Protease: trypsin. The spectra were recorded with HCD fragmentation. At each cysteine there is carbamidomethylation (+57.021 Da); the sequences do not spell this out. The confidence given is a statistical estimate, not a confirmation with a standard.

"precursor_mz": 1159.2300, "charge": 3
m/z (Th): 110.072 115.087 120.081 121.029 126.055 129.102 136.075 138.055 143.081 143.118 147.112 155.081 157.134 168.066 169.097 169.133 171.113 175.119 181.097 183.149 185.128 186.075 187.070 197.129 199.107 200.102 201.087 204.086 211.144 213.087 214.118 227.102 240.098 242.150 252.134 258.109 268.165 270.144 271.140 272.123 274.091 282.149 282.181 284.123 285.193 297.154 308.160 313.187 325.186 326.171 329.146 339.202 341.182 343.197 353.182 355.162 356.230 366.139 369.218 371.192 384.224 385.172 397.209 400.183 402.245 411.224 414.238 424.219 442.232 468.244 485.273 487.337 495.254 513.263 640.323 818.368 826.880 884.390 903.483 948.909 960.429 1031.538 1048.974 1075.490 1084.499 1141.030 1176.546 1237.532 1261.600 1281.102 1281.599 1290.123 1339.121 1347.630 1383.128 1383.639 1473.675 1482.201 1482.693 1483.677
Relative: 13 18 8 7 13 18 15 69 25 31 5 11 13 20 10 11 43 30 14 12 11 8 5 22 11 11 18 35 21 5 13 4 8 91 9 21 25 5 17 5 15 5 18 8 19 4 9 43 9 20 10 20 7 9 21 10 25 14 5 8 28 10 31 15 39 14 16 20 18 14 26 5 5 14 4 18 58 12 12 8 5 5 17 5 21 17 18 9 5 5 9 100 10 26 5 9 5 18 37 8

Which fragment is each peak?
internal AA-CO	115.087
imm. Y	136.075
internal AA	143.081
a2	143.118
internal LA-CO	157.134
b2	171.113
y1	175.119
internal PT-H2O	181.097
internal LA	185.128
internal AN[+0.9840]	187.070
internal PT	199.107
internal GAA	200.102
internal AE	201.087
internal AAA	214.118
internal EP	227.102
b3	242.150
internal PTA-H2O	252.134
internal PTA	270.144
internal GAAA	271.140
internal AAE	272.123
a4	285.193
b4	313.187
internal ALAS	343.197
a5	356.230
b5	384.224
internal PTAN[+0.9840]	385.172
y3	402.245
a6	485.273
b6-H2O	495.254
b6	513.263
y16-NH3^2	818.368
y16^2	826.880
y17^2	884.390
y18^2	948.909
y8-NH3	960.429
y20^2	1048.974
y21-H2O^2	1075.490
y21^2	1084.499
y22^2	1141.030
y23^2	1176.546
y11-NH3	1237.532
y25^2	1261.600
y26-H2O^2	1281.102
y26-NH3^2	1281.599
y26^2	1290.123
y27-NH3^2	1339.121
y27^2	1347.630
y28^2	1383.128
y28^2 isotope	1383.639
y30-NH3^2	1473.675
y30^2	1482.201
y30^2 isotope	1482.693

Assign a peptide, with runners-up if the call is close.
GLAAAEPTAN[+0.9840]GGLALASIEDQGAAAGGYCGSRDQVR [85%] / something unlisted [15%]

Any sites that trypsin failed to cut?
1, namely after R32.

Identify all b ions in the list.
b2, b3, b4, b5 and b6.

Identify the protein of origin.
Neutral amino acid transporter B(0) (SLC1A5, Q15758), residues 11 to 46.